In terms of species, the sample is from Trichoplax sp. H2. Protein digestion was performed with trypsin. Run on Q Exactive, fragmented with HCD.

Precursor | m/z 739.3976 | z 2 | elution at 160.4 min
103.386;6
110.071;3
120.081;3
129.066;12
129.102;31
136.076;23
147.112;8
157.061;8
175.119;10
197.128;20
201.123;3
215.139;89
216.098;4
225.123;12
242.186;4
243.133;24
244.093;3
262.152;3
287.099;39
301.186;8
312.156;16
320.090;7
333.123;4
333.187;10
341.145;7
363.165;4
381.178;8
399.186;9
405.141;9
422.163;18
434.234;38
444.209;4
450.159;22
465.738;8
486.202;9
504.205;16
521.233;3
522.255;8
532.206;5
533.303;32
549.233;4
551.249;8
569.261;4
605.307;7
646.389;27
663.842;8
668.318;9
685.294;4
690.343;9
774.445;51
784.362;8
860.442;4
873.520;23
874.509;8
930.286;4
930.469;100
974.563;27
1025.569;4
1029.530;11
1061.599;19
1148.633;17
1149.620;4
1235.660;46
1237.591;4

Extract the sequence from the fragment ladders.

Precursor at m/z 739.3976 and 2+, hence neutral mass 1476.781 Da.

We read the y series from the C-terminus, starting from water plus a proton (19.018):
y1 175.119: +156.101 = R
y2 262.152: +87.033 = S
y3 333.187: +71.035 = A
y4 434.234: +101.047 = T
y5 533.303: +99.069 = V
y6 646.389: +113.086 = L/I
y7 774.445: +128.056 = Q
y8 873.520: +99.075 = V
y9 974.563: +101.043 = T
y10 1061.599: +87.036 = S
y11 1148.633: +87.034 = S
y12 1235.660: +87.027 = S
Delta mass, final y ion to intact peptide (MH+): 242.13 = maybe E + L/I, or K + N; order not shown

These steps get as far as [242.13 Da]SSSTVQLVTASR, leaving the gaps open. I and L are not distinguished.

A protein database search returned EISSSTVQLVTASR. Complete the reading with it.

Gap 242.13 -> EI (242.127)
Its calculated mass is 1476.778 Da, and the precursor gives 1476.781.

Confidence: 99%
Assigned peaks:
175.119  y1
201.123  internal-IS
215.139  a2
225.123  b2-H2O
243.133  b2
262.152  y2
312.156  b3-H2O
333.187  y3
399.186  b4-H2O
434.234  y4
533.303  y5
646.389  y6
774.445  y7
873.520  y8
974.563  y9
1061.599  y10
1148.633  y11
1235.660  y12